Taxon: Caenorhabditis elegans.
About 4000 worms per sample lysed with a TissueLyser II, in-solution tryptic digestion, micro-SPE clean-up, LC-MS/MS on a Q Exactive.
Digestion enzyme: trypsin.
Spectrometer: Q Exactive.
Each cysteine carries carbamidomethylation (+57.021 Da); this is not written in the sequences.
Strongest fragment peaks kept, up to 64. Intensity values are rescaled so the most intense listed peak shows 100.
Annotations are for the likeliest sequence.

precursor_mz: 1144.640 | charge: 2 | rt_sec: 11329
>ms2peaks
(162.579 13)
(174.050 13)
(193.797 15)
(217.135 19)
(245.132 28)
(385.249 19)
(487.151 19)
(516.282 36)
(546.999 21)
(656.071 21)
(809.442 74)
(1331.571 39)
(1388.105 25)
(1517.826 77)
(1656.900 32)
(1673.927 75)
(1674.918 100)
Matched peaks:
| m/z | ion |
|---|---|
| 1517.83 | y15 |
| 1673.93 | y17 |
| 245.13 | b2 |
| 516.28 | b5 |
| 1656.90 | y17-17 |
| 217.14 | a2 |
| 1674.92 | y17 isotope |
Peptide: MLVTAVGVNSQTGIIMTLLGAAK
Conf.: 60%